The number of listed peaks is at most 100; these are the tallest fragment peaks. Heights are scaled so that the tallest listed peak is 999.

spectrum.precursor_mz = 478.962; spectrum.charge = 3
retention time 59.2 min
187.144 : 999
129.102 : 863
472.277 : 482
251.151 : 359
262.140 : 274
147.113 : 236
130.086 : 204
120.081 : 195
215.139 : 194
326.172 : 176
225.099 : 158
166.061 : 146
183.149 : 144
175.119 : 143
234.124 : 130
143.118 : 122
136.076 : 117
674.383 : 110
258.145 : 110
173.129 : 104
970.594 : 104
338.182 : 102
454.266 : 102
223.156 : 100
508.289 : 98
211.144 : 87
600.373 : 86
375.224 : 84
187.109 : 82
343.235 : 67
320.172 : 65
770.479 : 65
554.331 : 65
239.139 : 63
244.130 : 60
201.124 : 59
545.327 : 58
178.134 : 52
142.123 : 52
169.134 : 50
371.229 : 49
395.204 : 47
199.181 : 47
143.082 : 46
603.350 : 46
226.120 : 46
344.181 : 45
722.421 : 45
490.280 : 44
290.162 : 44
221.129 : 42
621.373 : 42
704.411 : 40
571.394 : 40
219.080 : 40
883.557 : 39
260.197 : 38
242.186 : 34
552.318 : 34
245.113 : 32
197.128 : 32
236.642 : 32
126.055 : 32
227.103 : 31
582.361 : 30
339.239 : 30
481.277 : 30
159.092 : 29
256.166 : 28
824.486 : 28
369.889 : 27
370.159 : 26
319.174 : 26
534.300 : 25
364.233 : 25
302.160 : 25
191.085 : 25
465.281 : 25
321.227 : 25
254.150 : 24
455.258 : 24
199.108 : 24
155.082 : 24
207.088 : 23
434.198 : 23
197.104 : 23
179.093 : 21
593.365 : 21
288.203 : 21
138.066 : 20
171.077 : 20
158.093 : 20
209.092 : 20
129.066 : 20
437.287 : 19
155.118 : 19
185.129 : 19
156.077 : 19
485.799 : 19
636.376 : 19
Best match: TLLHSLGIKPLDK
How sure: firm, 99%
Alternative assignments: none
Monoisotopic mass: 1433.8606 Da
Intensity explained: 57%
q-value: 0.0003
Protein match: AMP-binding enzyme family protein (TDE_2186, Q73KN1)
Position in protein: 51-63
Observed mass: 1433.864 Da
Order taken from the database: T1-L2
Assigned peaks: 187.144 a2, 129.102 y1-H2O, 472.277 y4, 262.140 y2, 147.113 y1, 130.086 y1-NH3, 215.139 b2, 326.172 int PLD, 258.145 int SLG, 970.594 y9, 338.182 int LHS, 454.266 y4-H2O, 600.373 y5, 375.224 y3, 320.172 int LHS-H2O, 770.479 y7, 554.331 y10^2, 244.130 y2-H2O, 545.327 y10-H2O^2, 371.229 int SLGI, 395.204 int HSLG, 722.421 b7, 704.411 b7-H2O, 883.557 y8, 552.318 b5, 245.113 y2-NH3, 197.128 b2-H2O, 236.642 y4^2, 582.361 y5-H2O, 339.239 int IKP, 369.889 y10^3, 534.300 b5-H2O, 364.233 int LLH, 465.281 b4, 437.287 a4, 485.799 y9^2, 636.376 b12-NH3^2

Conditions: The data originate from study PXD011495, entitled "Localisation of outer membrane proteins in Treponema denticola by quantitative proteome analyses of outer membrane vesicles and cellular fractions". Sample species: Treponema denticola ATCC 35405. Experimental condition: strain: ATCC 35405. Digestion was done with trypsin. The spectra come from Q Exactive, and fragmentation was by HCD.